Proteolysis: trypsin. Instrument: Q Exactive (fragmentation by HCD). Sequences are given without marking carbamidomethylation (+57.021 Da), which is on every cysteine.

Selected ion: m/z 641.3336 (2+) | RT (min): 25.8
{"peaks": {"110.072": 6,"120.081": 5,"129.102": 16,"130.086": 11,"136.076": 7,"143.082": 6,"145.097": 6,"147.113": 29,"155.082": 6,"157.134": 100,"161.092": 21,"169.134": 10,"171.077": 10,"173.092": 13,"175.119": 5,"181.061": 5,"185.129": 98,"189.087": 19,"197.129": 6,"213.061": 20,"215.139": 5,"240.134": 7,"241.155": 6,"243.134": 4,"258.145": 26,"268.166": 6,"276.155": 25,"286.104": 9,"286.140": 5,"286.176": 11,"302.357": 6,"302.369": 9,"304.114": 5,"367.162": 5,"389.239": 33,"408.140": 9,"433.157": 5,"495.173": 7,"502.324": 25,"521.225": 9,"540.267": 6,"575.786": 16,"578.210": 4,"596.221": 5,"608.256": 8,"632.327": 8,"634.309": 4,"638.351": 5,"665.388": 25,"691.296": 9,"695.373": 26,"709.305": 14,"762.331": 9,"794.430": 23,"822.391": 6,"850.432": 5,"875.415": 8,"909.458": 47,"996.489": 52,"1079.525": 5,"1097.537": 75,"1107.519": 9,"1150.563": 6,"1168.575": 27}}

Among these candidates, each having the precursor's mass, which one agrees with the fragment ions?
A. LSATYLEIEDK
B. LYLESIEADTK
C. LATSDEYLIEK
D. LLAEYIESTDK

The answer is C. Ion types: b and y; matched: 3 for A, 2 for B, 12 for C and 2 for D.

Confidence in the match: 0.99
Assigned peaks:
mz,ion
157.134,a2
185.129,b2
1097.537,y9
996.489,y8
909.458,y7
389.239,y3
147.113,y1
1168.575,y10
258.145,y2-H2O
665.388,y5
276.155,y2
502.324,y4
794.430,y6
161.092,TS-CO internal
189.087,TS internal
575.786,y10-H2O²⁺
129.102,y1-H2O
173.092,AT internal
130.086,y1-NH3
286.176,b3
171.077,TS-H2O internal
408.140,DEY internal
762.331,b7-H2O
286.104,TSD-H2O internal
521.225,DEYL internal
875.415,b8-H2O
632.327,precursor-H2O²⁺
136.076,immonium Y
495.173,SDEY internal
1150.563,y10-H2O
145.097,AT-CO internal
540.267,y9-H2O²⁺
268.166,b3-H2O
155.082,AT-H2O internal
433.157,TSDE internal
1079.525,y9-H2O
304.114,TSD internal
215.139,IE-CO internal
243.134,IE internal